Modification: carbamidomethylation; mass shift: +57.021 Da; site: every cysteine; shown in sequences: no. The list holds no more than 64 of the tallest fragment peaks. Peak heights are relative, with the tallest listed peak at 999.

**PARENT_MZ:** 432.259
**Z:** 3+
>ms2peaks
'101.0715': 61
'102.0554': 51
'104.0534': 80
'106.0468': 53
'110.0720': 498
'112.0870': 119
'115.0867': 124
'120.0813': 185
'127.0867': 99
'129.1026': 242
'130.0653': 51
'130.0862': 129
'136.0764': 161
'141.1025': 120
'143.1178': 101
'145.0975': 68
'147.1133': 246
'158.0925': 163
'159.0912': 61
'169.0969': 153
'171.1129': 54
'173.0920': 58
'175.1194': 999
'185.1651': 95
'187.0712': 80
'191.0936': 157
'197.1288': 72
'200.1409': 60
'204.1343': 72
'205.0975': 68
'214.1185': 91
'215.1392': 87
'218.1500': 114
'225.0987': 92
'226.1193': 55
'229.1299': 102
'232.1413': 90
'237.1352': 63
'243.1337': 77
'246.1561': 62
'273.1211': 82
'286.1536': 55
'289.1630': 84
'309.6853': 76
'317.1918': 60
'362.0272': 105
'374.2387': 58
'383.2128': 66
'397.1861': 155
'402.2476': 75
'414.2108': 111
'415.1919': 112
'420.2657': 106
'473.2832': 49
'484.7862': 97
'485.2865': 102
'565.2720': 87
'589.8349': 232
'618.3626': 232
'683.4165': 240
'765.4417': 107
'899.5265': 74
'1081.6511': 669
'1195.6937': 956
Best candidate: VNLERPLALGGR
Estimated probability: 99%
Competing matches: none
Formula: C56H99N19O16
Share of listed intensity explained: 48%
Bond coverage: 10 of 11
Species: Streptomyces rimosus
Neutral mass: 1293.755 Da
Residues whose order the peaks leave open: P6-L7
Marked peaks: y1 at 175.1194, y11 at 1195.6937, y10 at 1081.6511, y7 at 683.4165, y11-NH3++ at 589.8349, y1-NH3 at 158.0925, Imm-R-NH3 at 112.0870, y8++ at 420.2657, y9++ isotope at 485.2865, int(LG-CO) at 143.1178, y9++ at 484.7862, b2 at 214.1185, y2 at 232.1413, int(LE-CO) at 215.1392, y3 at 289.1630, int(LE) at 243.1337, y4 at 402.2476, int(ER) at 286.1536, int(LG) at 171.1129, Imm-E at 102.0554, y5 at 473.2832

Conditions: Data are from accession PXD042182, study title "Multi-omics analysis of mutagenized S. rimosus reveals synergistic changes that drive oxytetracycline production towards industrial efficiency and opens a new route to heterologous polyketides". Source organism: Streptomyces rimosus subsp. rimosus. Recorded for this sample: material: cells. The peptides result from digestion with trypsin. Measured on Q Exactive HF. These are deconvoluted peaks, so an ion of higher charge, the precursor included, can appear at its 1+ m/z.